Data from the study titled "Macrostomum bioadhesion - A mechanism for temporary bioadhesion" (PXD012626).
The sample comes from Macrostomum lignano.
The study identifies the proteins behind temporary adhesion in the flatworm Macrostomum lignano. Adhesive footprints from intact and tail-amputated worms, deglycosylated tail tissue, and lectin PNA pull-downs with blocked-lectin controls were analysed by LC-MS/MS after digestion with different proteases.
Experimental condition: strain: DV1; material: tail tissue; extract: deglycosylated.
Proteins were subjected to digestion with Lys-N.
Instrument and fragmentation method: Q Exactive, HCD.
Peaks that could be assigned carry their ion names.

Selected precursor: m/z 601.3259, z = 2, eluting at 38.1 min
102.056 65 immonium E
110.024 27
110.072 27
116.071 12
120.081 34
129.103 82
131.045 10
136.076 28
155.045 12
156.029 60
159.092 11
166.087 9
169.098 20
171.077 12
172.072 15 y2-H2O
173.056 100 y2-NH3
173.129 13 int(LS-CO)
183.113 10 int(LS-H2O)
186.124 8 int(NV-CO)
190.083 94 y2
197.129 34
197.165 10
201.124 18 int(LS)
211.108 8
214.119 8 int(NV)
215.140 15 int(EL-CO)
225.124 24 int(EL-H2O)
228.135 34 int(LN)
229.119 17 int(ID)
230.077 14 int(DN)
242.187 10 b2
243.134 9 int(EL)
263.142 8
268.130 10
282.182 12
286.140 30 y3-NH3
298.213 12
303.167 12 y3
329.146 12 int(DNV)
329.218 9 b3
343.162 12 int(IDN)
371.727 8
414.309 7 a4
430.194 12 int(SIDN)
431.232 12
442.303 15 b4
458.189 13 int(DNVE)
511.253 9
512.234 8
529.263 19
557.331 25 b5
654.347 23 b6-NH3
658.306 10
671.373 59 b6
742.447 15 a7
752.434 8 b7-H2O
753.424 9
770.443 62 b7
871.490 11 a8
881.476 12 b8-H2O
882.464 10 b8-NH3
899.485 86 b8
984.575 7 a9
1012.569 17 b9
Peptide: KLSIDNVELNG
Match confidence: 99%
Elemental formula: C51H88N14O19
Theoretical neutral mass: 1200.6350 Da
Intensity explained: 64%
Cleavages seen: 8 of 10
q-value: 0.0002
Residues whose order the peaks leave open: K1-L2, N10-G11